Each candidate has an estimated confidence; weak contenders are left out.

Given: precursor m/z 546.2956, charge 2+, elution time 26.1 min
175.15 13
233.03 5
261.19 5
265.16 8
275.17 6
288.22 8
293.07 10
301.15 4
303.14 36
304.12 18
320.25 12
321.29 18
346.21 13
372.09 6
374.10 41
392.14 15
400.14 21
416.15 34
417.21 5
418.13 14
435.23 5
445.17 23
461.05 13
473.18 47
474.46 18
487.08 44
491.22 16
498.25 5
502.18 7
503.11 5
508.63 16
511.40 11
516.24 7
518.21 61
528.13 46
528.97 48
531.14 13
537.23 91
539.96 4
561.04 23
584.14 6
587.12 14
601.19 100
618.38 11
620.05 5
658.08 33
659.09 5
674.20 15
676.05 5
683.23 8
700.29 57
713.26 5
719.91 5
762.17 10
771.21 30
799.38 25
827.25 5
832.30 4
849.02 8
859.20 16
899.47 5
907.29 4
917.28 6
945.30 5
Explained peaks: 175.15 = y(1), 265.16 = a(2), 275.17 = b(2)-H2O, 293.07 = b(2), 301.15 = y(5)++, 303.14 = y(2), 374.10 = b(3)-H2O, 392.14 = b(3), 400.14 = y(7)++, 416.15 = y(3), 417.21 = y(3) isotope, 473.18 = b(4)-H2O, 487.08 = y(4), 491.22 = b(4), 537.23 = p-H2O++, 584.14 = y(5)-NH3, 587.12 = b(5)-H2O, 601.19 = y(5), 676.05 = b(6), 683.23 = y(6)-NH3, 700.29 = y(6), 799.38 = y(7), 899.47 = b(8)-H2O, 917.28 = b(8)
ID: EYVVNAIQR [0.99]
Mods: none
Formula: C48H78N14O15
Mass error: -0.4 ppm

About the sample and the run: Enzymatic digestion was performed using trypsin. Instrument: Orbitrap Fusion Lumos (fragmentation by CID). Fragment masses are of low resolution, good to about 0.5 m/z.